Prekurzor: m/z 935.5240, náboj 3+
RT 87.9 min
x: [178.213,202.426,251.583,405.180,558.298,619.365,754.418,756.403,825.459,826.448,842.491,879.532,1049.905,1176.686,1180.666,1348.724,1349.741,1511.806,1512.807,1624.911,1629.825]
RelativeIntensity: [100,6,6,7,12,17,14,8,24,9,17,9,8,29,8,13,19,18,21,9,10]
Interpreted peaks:
619.365,y5
879.532,y7
1176.686,y10
1348.724,y12
1511.806,y13
756.403,y13²⁺
1624.911,y14
558.298,b5
754.418,b7
825.459,b8
1180.666,b10
1512.807,y13 13C
Ranked matches:
1. RISSNPVAK[+114.0429]IIYGDPVTFLPHLPR | 90%
Mass error: +0.2 ppm | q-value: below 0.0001 | Source protein: E3 ubiquitin-protein ligase RNF213 (RNF213, Q63HN8) | Precursor neutral mass: 2803.550 Da | Order taken from the database: R1-N5, P6-V7, K9-I10, G13-D14, P15-T17, F18-L19, P20-R24

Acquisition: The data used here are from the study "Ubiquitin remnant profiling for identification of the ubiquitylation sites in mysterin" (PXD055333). This one is from Homo sapiens. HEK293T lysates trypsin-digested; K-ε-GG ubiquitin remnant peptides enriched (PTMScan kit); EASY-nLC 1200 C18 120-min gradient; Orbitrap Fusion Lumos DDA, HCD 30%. Recorded for this sample: strain: HEK293T; material: cells; genotype: mysterin RING finger mutant (H4014N) overexpression; extract: K-ε-GG ubiquitin remnant peptide enrichment. The digest was prepared with trypsin. Instrument used: Orbitrap Fusion Lumos. Fragmentation used: HCD.